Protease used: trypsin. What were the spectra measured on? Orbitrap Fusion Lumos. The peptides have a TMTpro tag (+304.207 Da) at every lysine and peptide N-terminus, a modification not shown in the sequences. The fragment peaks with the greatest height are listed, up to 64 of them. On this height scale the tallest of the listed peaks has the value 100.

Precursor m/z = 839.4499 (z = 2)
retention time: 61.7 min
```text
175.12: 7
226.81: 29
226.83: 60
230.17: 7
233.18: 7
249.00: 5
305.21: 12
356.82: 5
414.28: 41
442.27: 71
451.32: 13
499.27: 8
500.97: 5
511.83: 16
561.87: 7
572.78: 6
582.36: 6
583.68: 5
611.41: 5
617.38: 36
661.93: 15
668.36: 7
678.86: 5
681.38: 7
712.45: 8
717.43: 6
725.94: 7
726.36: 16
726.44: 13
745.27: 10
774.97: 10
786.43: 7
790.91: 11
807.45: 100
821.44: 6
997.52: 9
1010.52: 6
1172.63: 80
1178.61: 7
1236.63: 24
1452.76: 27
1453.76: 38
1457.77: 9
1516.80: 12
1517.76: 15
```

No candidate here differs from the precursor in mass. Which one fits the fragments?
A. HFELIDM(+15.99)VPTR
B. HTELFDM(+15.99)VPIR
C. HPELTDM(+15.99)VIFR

C - HPELTDM(+15.99)VIFR. For the b and y ions, the match counts are 3 for A, 3 for B and 10 for C.

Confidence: 0.99
Labelled peaks: 175.12 (y(1)) | 305.21 (intact tag) | 414.28 (a(1)) | 442.27 (b(1)) | 499.27 (b(6)^2) | 572.78 (b(7)^2) | 617.38 (y(5)-64) | 668.36 (b(3)) | 678.86 (b(9)^2) | 681.38 (y(5)) | 807.45 (parent-64^2) | 997.52 (b(6)) | 1010.52 (y(8)) | 1172.63 (y(10)-64) | 1236.63 (y(10))